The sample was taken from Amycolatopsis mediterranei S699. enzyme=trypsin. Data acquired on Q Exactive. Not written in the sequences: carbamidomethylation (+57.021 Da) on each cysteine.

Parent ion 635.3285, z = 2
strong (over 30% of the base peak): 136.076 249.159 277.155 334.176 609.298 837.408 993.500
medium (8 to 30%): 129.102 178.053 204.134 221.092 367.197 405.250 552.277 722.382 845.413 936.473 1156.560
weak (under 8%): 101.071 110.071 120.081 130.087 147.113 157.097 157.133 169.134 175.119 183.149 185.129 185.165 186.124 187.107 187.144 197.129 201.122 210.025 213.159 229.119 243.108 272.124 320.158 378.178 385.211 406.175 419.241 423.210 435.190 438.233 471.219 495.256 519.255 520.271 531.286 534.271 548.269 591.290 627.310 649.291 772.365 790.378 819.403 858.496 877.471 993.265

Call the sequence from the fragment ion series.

Precursor: m/z 635.3285; charge: 2+; neutral mass: 1268.642 Da.

y series | from C-terminus | start H2O + H+ (19.018):
y1 147.113: +128.095 = K
y2 204.134: +57.021 = G
y3 367.197: +163.063 = Y
y4 438.233: +71.036 = A
y5 495.256: +57.023 = G
y6 552.277: +57.021 = G
y7 609.298: +57.021 = G
y8 722.382: +113.084 = L/I
y9 837.408: +115.026 = D
y10 936.473: +99.065 = V
y11 993.500: +57.027 = G
y12 1156.560: +163.060 = Y
How far from the last y ion to MH+? 113.09 = L/I

With a proton (1.007) as the starting point, the b ladder from the N-terminus reads:
b2 277.155: +276.148 = a gap that fits L/I + Y (order open)
b3 334.176: +57.021 = G
b5 548.269: +214.093 = a gap that fits D + V (order open)

The matching peptide is LYGVDLGGGAYGK; 1268.640 Da is its calculated mass. Caveat: nothing in these steps tells L from I.

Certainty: 99%
Peak annotations: y1-H2O (129.10); y1-NH3 (130.09); imm Y (136.08); y1 (147.11); internal GV (157.10); y2-H2O (186.12); y2-NH3 (187.11); internal DL-CO (201.12); y2 (204.13); internal YG (221.09); internal DL (229.12); internal GGGA (243.11); a2 (249.16); internal GVD (272.12); b2 (277.16); internal YGV (320.16); b3 (334.18); y3 (367.20); internal YGVD (435.19); y4 (438.23); y5 (495.26); b5 (548.27); y6 (552.28); y7 (609.30); y8 (722.38); y9-H2O (819.40); y9 (837.41); y10 (936.47); y11 (993.50); y12 (1156.56)